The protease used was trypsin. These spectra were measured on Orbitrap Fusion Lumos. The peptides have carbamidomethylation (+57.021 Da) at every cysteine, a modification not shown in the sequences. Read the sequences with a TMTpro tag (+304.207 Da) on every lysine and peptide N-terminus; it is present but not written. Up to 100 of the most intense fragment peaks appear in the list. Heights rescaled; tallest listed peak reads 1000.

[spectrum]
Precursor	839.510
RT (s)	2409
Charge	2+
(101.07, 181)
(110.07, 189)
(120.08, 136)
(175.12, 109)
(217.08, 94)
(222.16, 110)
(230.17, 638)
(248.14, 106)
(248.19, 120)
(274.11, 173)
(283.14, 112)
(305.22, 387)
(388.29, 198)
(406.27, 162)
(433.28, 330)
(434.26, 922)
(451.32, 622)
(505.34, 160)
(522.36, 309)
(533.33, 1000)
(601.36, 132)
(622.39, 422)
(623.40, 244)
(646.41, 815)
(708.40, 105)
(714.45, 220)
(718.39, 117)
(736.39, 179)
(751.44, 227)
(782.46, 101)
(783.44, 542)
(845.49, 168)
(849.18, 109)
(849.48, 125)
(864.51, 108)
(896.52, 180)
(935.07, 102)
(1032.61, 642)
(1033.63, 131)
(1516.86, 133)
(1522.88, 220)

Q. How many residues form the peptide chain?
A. Number of residues: 10.

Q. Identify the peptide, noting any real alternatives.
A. EVLPALEGNK
Match confidence: 0.99
Also possible: none found

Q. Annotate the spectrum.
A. intact tag at 305.22 | a1 at 406.27 | b1 at 434.26 | y1 at 451.32 | a2 at 505.34 | b2 at 533.33 | y3 at 622.39 | b3 at 646.41 | y4 at 751.44 | y5 at 864.51 | y7 at 1032.61

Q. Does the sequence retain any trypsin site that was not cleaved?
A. No.

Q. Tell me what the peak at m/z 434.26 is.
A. At m/z 434.26: b1, corresponding to the first residue (E), charge 1+.

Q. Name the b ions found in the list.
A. b1, b2 and b3.

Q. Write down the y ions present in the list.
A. y1, y3, y4, y5 and y7.